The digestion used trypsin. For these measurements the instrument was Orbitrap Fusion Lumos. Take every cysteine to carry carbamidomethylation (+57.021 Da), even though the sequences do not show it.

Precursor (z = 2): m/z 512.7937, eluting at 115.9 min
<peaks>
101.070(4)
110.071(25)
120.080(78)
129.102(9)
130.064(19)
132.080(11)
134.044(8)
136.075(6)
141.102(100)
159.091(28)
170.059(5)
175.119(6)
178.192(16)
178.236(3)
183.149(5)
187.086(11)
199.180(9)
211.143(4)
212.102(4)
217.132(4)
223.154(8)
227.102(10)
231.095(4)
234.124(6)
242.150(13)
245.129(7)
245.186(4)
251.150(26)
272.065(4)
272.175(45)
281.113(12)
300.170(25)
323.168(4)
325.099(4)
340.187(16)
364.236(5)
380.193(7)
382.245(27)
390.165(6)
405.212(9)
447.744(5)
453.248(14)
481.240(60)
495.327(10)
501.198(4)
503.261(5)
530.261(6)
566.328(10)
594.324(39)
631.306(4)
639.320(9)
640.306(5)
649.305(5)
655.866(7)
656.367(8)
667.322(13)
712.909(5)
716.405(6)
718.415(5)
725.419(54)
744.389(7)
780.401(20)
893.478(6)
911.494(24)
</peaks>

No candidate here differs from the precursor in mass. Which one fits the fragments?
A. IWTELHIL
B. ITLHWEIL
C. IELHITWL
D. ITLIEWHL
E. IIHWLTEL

A

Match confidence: confident, 99%
Interpreted peaks:
110.071: imm(H)
159.091: imm(W)
245.186: y(2)
272.175: a(2)
300.170: b(2)
364.236: y(3)-H2O
380.193: int(ELH)
382.245: y(3)
481.240: int(TELH)
495.327: y(4)
530.261: b(4)
725.419: y(6)
780.401: b(6)
893.478: b(7)
911.494: y(7)